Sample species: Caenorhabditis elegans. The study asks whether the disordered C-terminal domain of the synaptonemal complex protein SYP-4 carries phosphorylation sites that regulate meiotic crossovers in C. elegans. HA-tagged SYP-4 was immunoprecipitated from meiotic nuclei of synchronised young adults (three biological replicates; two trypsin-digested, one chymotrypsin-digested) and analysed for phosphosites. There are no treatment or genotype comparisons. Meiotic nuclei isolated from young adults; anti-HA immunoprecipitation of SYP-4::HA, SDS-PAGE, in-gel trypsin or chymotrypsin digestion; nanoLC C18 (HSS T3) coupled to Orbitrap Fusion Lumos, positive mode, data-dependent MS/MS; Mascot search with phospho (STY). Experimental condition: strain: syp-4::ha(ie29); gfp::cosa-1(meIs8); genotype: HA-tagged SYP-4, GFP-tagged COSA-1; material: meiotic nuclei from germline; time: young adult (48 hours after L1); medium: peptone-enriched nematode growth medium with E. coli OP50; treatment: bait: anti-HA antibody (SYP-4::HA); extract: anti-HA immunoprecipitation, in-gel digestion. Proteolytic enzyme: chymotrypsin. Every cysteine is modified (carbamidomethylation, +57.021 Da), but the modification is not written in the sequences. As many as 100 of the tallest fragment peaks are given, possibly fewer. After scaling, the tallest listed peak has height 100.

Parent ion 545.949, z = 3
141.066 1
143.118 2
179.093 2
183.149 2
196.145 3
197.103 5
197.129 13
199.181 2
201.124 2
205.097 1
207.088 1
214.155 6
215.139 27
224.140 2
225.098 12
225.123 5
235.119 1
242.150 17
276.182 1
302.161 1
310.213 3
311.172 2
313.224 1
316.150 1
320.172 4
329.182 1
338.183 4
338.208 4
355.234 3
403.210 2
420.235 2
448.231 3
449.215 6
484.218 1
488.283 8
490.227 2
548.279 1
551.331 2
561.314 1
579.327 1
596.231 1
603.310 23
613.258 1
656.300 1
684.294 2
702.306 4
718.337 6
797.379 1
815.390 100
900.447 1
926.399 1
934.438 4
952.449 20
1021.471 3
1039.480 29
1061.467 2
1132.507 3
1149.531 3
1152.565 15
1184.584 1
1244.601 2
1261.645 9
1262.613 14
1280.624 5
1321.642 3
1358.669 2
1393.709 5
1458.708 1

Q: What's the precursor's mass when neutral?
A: Using (m/z − 1.00728) × 3, the mass is 1634.825 Da.

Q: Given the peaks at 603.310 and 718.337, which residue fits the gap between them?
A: Spacing 115.027 -> aspartate (D), residue mass 115.027.

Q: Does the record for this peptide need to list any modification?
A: No.

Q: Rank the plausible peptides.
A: ELIQISHPDDREAL [99%]

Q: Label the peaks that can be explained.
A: 197.103: int SH-CO, 201.124: int IS, 207.088: int SH-H2O, 214.155: int IQ-CO, 215.139: a2, 225.098: int SH, 225.123: b2-H2O, 235.119: int HP, 242.150: int IQ, 302.161: y5 2+, 311.172: int QIS-H2O, 320.172: int ISH-H2O, 329.182: int QIS, 338.183: int ISH, 338.208: b3-H2O, 355.234: int LIQ, 484.218: int PDDR, 488.283: y4, 603.310: y5, 613.258: int PDDRE, 684.294: int PDDREA, 718.337: y6, 797.379: y7-H2O, 815.390: y7, 934.438: y8-H2O, 952.449: y8, 1021.471: y9-H2O, 1039.480: y9, 1152.565: y10, 1262.613: y11-H2O, 1280.624: y11, 1393.709: y12

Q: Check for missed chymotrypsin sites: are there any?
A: 1 in total, after L2.

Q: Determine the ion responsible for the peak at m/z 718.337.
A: For m/z 718.337, the assignment is y6: the last 6 residues (DDREAL), charge 1+.